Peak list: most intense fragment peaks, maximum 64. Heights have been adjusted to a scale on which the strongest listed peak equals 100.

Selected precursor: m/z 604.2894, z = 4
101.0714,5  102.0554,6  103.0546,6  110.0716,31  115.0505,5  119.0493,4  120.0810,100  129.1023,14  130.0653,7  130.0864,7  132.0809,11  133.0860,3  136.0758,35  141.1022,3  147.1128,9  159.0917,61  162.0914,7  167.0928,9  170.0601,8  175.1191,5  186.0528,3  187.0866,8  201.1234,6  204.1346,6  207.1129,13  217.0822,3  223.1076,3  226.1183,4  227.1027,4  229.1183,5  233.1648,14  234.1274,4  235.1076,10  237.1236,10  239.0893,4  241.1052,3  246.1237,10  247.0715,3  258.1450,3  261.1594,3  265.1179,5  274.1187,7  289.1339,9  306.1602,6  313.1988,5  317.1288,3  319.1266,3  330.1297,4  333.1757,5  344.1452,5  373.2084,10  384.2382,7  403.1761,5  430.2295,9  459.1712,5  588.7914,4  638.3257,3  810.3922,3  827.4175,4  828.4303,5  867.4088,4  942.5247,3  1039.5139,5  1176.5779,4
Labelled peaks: {"y_1 +K": 147.1128, "y_3 +PE": 373.2084, "y_5 +H(cam)A": 638.3257, "y_9": 1039.5139, "y_10 +H": 1176.5779, "y_10 2+": 588.7914, "y_15 2+": 867.4088, "b_2 +FS": 235.1076, "y_1-H2O": 129.1023, "y_1-NH3": 130.0864, "y_2-H2O": 258.1450, "b_3-H2O": 403.1761, "a_2": 207.1129, "internal-ID-CO": 201.1234, "internal-PE": 227.1027, "internal-ID": 229.1183, "internal-FI-CO": 233.1648, "internal-SW-CO": 246.1237, "internal-FI": 261.1594, "internal-SW": 274.1187, "internal-DDV": 330.1297, "internal-IDD": 344.1452, "internal-DDVE": 459.1712, "imm(Q)": 101.0714, "imm(E)": 102.0554, "imm(H)": 110.0716, "imm(F)": 120.0810, "imm(W)": 159.0917}
Potential peptides: {"FSWFIDDVEVHTAQTH(cam)APEK": 0.30, "FSWFIDDVEVHTAQTHAPE(cam)K": 0.10}
The site of the modification is ambiguous.
Observed mass: 2413.128 Da

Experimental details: Organism of origin: Rattus norvegicus. Sample details: method: nanoLC-MS/MS, data-dependent acquisition, label-free. Digestion protease: trypsin.